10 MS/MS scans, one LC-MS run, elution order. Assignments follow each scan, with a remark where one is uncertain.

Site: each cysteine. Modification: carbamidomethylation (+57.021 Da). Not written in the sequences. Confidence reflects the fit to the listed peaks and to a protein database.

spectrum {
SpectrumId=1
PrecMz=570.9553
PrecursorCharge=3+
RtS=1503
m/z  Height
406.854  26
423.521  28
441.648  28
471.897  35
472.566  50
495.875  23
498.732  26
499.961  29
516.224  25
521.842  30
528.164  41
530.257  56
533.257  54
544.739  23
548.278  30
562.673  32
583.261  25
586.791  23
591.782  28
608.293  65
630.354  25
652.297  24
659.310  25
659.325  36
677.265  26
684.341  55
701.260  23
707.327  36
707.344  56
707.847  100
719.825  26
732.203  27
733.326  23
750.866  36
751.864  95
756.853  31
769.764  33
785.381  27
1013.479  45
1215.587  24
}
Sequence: IPSPTTTDLTHQNTGK
Match confidence: 0.90
Labelled peaks:
ion	m/z
y6	684.34
y7	785.38
y9	1013.48
y11	1215.59
y11++	608.29
y13++	707.34
y13+++	471.90
y14++	750.87
y15+++	533.26
y5-NH3	530.26
y9-NH3++	498.73
int(PTTTD)	516.22

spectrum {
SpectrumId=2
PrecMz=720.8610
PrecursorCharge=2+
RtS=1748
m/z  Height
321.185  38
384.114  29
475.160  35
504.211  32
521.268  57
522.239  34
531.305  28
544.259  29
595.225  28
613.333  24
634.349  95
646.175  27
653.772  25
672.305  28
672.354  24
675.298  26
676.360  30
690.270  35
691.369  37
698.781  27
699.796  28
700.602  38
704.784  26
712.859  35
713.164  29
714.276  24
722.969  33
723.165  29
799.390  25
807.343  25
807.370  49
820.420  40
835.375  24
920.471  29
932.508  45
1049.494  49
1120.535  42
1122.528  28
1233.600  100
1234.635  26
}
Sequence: no peptide assigned

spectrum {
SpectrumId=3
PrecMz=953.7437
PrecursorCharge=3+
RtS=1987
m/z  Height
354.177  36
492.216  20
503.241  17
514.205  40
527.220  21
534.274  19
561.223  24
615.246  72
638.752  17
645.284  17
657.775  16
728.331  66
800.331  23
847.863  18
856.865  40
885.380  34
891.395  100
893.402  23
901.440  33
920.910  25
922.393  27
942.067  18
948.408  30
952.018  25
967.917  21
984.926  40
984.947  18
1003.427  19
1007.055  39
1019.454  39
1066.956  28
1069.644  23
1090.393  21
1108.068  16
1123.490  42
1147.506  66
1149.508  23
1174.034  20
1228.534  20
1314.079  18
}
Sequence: MTTASSPHNPQCTADLGAQYITCTPH
Match confidence: 0.90
Labelled peaks:
ion	m/z
y3	354.18
y4	514.21
y5	615.25
y6	728.33
y7	891.40
y8	1019.45
y10	1147.51
y24++	1314.08
b5	492.22
b15++	800.33
b16++	856.87
b17++	885.38
b18++	920.91
b19++	984.93
b6-H2O	561.22
b16-H2O++	847.86

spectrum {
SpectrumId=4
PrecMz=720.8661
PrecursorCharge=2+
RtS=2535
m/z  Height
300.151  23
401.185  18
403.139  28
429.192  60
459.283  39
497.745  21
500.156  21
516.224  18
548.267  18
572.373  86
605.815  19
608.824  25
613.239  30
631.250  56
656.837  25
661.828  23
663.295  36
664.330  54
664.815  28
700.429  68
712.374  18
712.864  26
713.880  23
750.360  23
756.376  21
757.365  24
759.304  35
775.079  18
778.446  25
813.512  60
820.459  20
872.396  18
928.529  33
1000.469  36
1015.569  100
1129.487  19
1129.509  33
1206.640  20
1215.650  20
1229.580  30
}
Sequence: VLVETVHPSMLTD
Match confidence: 0.75
Labelled peaks:
ion	m/z
y6	663.30
y9	1000.47
y10	1129.51
b7	778.45
b11	1206.64

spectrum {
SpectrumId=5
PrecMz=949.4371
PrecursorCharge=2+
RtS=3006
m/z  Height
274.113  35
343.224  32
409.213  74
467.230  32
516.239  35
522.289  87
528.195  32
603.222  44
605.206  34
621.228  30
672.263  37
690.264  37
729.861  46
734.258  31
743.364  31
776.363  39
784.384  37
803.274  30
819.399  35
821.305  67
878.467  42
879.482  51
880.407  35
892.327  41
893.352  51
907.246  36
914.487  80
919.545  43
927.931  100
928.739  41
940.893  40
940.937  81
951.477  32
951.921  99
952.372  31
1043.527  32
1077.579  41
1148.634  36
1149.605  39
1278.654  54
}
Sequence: MSWSEEAAQNAK[+43.0058]IFSR
Match confidence: 0.40
Labelled peaks:
ion	m/z
y3	409.21
y4	522.29
y7	878.47
y9	1077.58
y10	1148.63
b5	621.23
b7	821.31
b8	892.33
b5-H2O	603.22
parent-NH3++	940.94

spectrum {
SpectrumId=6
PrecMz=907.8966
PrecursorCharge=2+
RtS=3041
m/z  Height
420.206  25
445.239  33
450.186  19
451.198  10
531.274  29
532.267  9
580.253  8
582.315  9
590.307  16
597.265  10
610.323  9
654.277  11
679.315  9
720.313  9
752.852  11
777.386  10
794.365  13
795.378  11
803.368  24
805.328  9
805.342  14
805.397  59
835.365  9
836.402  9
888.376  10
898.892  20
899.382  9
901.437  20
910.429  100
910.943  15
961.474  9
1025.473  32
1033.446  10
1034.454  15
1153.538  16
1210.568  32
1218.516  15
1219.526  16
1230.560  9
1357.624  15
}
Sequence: GAGYTFGQDISETFNHA
Match confidence: 0.80
Labelled peaks:
ion	m/z
y7	805.34
y9	1033.45
y11	1218.52
b5	450.19
b6	597.27
b7	654.28
y8-NH3++	451.20
y15-NH3++	835.37
parent-H2O++	898.89
parent-NH3++	899.38
y11 isotope	1219.53

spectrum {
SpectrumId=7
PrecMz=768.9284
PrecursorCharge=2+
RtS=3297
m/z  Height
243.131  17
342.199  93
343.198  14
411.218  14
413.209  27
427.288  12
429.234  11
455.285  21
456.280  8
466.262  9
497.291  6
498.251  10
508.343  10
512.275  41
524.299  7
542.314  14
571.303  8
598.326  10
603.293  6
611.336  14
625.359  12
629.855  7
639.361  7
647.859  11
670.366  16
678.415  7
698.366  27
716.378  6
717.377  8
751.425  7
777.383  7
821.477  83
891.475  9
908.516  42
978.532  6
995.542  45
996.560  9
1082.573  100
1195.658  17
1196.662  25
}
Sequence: LEVISSSPVLVVTGH
Match confidence: 0.99
Labelled peaks:
ion	m/z
y4	413.21
y5	512.28
y6	625.36
y8	821.48
y9	908.52
y10	995.54
y11	1082.57
y12	1195.66
y12++	598.33
y13++	647.86
b2	243.13
b3	342.20
b4	455.29
b5	542.31
b7	716.38
b5-H2O	524.30
b6-H2O	611.34
b7-H2O	698.37
a4	427.29
int(EVIS)	429.23
int(PVLVV)	508.34

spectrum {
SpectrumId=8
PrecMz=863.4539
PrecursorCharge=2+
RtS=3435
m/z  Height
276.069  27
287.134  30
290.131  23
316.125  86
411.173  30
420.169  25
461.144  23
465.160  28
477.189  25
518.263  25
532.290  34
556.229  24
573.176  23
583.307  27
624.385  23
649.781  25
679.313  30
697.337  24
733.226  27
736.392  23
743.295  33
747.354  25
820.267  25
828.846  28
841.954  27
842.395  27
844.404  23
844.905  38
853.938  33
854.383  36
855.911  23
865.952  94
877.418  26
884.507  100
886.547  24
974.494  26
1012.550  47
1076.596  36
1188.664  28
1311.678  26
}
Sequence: no peptide assigned

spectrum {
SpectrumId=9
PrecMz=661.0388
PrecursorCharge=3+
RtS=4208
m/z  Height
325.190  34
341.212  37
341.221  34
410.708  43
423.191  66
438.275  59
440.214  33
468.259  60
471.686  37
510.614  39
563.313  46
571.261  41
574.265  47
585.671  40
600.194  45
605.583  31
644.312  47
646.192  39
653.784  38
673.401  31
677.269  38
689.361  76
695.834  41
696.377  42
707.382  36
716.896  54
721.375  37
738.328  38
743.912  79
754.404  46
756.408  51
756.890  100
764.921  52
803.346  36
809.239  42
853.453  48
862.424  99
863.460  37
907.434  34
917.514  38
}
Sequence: no peptide assigned

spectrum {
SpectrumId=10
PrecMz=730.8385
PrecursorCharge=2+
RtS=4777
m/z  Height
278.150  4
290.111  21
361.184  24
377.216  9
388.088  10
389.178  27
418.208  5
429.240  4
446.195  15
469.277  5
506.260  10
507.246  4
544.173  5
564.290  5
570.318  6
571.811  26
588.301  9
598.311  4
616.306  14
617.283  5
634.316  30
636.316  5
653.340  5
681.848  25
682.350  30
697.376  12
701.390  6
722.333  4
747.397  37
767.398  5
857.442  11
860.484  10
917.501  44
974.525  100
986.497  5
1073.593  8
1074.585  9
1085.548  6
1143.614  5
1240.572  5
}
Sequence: GYS[+79.9663]VGGLLQEVMK
Match confidence: 0.99
Labelled peaks:
ion	m/z
y2	278.15
y3	377.22
y4	506.26
y5	634.32
y6	747.40
y7	860.48
y8	917.50
y9	974.53
y10	1073.59
b3	388.09
b5	544.17
y5-NH3	617.28
y11-H3PO4++	571.81
y12-H3PO4++	653.34
b3-H3PO4	290.11
b4-H3PO4	389.18
b5-H3PO4	446.20
b7-H3PO4	616.31
b9-H3PO4	857.44
b10-H3PO4	986.50
b11-H3PO4	1085.55
parent-H3PO4++	681.85
parent-NH3++	722.33
parent-H3PO4++ isotope	682.35

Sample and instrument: Experimental condition: organism: Macaca fascicularis; material: sperm. Peptides were produced with trypsin as the protease. Note that the instrument was timsTOF Pro.